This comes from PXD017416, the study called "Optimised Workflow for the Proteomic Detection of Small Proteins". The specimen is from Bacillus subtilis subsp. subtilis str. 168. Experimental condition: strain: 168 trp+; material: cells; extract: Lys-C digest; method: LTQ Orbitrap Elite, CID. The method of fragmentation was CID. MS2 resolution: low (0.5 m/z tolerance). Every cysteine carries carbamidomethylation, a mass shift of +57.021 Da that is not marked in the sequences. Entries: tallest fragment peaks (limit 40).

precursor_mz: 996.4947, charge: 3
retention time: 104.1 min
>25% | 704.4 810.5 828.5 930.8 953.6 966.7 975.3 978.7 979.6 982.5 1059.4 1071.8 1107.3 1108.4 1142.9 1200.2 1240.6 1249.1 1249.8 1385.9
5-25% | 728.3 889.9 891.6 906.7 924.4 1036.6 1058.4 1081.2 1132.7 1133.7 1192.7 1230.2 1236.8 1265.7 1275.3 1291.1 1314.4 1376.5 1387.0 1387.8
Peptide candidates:
1. TLEEGQAVSFEIVEGNRGPQAANVTK[Carbamyl]EA (very low, 35%)
Neutral mass: 2986.462 Da
Peak identities:
  704.4 y6
  728.3 y14 2+
  828.5 b8
  930.8 b17 2+
  1071.8 b20 2+ or y10
  1107.3 b21 2+
  1142.9 b22 2+
  1249.1 b24 2+
  1376.5 b26-H2O 2+